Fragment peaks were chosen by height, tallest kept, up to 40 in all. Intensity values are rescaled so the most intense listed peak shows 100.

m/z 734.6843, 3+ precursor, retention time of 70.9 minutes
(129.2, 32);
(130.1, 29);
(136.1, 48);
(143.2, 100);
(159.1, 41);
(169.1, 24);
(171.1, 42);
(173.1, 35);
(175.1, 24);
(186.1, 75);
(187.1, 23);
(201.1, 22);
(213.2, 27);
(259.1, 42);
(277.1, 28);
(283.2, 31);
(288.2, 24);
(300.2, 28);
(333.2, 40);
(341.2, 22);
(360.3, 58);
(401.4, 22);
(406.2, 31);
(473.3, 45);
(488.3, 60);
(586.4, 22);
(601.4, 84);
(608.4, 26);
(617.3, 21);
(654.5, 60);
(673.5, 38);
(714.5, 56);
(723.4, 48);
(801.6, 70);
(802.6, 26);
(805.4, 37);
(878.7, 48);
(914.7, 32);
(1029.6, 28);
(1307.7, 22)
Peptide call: AVEM(ox)FYDDDADLSIIQGRK
Match confidence: 99%
Alternatives: none found
Mods: oxidation on M4; Formula: C95H148N24O34S; Precursor mass error: +0.0 ppm; Matched intensity: 53%; Bond coverage: 12 of 18; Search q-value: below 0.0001; Taxon: Mycolicibacterium smegmatis
Labelled peaks: y3 at 360.3; y4 at 488.3; y5 at 601.4; y6 at 714.5; y7(2+) at 401.4; y8 at 914.7; y9 at 1029.6; y11(2+) at 608.4; y11(3+) at 406.2; y13(2+) at 723.4; y15(2+) at 878.7; y15(3+) at 586.4; b2 at 171.1; b3 at 300.2; y1-H2O at 129.2; a2 at 143.2; y7 or b14(2+) at 801.6; immonium Y at 136.1

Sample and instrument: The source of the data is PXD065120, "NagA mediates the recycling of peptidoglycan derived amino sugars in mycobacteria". Origin (species): Mycolicibacterium smegmatis. Sample details: material: whole cells; medium: Middlebrook 7H9; time: mid-exponential phase (OD600 0.8); genotype: wild type. The proteins underwent trypsin digestion. Source instrument: Orbitrap Fusion. MS2 resolution: low (0.5 m/z tolerance).